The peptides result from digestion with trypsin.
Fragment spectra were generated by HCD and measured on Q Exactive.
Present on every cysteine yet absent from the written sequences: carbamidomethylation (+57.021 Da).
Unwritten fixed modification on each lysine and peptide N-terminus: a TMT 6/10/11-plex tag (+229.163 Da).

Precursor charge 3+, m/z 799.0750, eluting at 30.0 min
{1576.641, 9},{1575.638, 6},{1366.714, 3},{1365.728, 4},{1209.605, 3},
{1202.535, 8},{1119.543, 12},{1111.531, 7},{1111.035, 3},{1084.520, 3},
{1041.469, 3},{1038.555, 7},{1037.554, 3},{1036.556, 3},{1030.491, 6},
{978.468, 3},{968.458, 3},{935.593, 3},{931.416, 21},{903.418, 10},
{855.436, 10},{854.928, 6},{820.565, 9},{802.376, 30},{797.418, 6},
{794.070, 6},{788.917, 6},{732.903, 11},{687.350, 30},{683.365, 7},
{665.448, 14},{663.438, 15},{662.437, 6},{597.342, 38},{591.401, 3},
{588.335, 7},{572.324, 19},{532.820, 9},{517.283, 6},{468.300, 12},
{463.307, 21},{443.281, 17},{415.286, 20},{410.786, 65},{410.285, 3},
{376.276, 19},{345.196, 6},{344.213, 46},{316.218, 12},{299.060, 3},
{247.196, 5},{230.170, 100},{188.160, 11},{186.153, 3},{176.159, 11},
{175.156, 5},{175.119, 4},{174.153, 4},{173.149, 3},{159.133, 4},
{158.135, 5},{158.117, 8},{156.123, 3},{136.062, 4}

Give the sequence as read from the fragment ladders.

Precursor (3+) at m/z 799.0750: neutral mass 2394.203 Da.

The y series is read from the C-terminus and starts from water plus a proton (19.018):
y1 376.276: +357.258 = K(+229.16)
y2 463.307: +87.031 = S
y3 820.565: +357.258 = K(+229.16)
y4 935.593: +115.028 = D
y 1365.728: +430.135 = a gap, left open
Spacing between the final y ion and MH+: 1029.48 = a gap, left open

b ladder (N-terminus first), start = proton (1.007):
b1 344.213: +343.206 = N with the terminal +229.16
b2 443.281: +99.068 = V
b3 572.324: +129.043 = E
b4 687.350: +115.026 = D
b5 802.376: +115.026 = D
b6 931.416: +129.040 = E
b7 1030.491: +99.075 = V
b9 1202.535: +172.044 = a gap that fits D + G (order open)
b 1575.638: +373.103 = a gap, left open
Final b -> MH+ less water: 801.56 = a gap, left open

From b 1202.535, y 935.593 and the neutral mass: 258.09 = a mass that would fit E + E

These steps get as far as NVEDDEV<gap 172.044><gap 258.09>DKSK, leaving the gaps open.

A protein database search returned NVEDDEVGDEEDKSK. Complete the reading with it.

172.044 = GD (calculated 172.048)
258.09 = EE (calculated 258.085)
Peptide mass: 2394.201 Da (calculated).

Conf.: firm, 99%
Peak labels: 230.17 tag ion; 316.22 a1; 344.21 b1; 376.28 y1; 410.79 y3^2+; 415.29 a2; 443.28 b2; 463.31 y2; 468.30 y4^2+; 532.82 y5^2+; 572.32 b3; 588.34 y6-H2O^2+; 597.34 y6^2+; 683.37 y8^2+; 687.35 b4; 732.90 y9^2+; 797.42 y10^2+; 802.38 b5; 820.57 y3; 854.93 y11^2+; 855.44 y11^2+ isotope; 931.42 b6; 935.59 y4; 968.46 y13-NH3^2+; 1030.49 b7; 1202.54 b9; 1365.73 y8; 1575.64 b12; 1576.64 b12 isotope